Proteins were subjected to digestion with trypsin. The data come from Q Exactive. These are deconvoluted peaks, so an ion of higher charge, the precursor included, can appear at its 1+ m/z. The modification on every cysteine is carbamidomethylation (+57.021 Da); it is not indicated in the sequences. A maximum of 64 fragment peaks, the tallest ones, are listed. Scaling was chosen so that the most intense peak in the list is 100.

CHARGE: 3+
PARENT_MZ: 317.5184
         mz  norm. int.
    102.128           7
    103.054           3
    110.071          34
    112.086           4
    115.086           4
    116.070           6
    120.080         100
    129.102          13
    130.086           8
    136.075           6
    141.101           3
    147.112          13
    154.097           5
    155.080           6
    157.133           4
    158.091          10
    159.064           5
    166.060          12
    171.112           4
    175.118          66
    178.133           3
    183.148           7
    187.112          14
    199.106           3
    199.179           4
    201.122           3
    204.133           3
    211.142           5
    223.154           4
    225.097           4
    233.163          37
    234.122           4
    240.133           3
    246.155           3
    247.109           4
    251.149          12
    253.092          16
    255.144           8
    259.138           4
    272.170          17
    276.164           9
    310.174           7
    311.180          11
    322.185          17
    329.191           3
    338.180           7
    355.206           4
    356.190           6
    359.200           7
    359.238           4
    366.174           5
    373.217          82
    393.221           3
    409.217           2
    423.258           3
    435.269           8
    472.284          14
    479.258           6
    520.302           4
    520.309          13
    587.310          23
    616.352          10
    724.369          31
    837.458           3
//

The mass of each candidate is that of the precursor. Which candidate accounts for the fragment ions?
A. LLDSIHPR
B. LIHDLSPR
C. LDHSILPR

B fits best.

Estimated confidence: very strong, 99%
Ions assigned: y1 175.118, imm H 110.071, y6 724.369, y5 587.310, y2 272.170, y4 472.284, y1-NH3 158.091, y2-NH3 255.144, y3 359.200, b4 479.258, int IHD 366.174, a2 199.179, imm R-NH3 112.086, b4++ 240.133, y7 837.458